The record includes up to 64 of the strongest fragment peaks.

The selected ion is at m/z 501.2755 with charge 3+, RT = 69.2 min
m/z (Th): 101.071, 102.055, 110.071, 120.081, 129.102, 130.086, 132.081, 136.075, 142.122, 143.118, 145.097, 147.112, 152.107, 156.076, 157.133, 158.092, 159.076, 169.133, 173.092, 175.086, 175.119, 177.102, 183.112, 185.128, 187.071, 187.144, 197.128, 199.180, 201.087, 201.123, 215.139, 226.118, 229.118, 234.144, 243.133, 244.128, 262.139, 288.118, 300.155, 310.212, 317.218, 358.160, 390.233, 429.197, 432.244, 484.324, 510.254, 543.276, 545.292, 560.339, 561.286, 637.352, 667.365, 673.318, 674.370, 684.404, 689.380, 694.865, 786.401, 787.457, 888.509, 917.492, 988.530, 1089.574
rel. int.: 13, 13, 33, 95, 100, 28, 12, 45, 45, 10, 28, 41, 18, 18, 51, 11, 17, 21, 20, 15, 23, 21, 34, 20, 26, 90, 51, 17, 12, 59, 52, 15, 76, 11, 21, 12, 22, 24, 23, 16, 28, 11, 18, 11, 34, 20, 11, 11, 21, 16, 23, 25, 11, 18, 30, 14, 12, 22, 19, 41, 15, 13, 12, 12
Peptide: LDALTADLEAVKDK - 0.99
Formula: C65H112N16O24 | Error: +0.8 ppm | Matched intensity: 33% | Bonds covered: 11 of 13 | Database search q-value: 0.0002 | Precursor neutral mass: 1500.805 Da | Stretches of unproven order: D7-L8, A10-V11
What each peak is:
147.112 y1
262.139 y2
390.233 y3
560.339 y5
689.380 y6
917.492 y8
988.530 y9
1089.574 y10
545.292 y10^2
637.352 y12^2
694.865 y13^2
229.118 b2
300.155 b3
129.102 y1-18
130.086 y1-17
244.128 y2-18
201.123 a2
288.118 int(TAD)
358.160 int(DLE)
429.197 int(ADLE)
102.055 imm E

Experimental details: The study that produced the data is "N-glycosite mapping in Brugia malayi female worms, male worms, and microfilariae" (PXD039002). The sample material stems from Brugia malayi. The sample: material: microfilariae; time: microfilariae; treatment: PNGase F deglycosylation in 18O water; extract: total tryptic peptides (no enrichment). Enzymatic digestion was performed using trypsin. Measured on Q Exactive (HCD).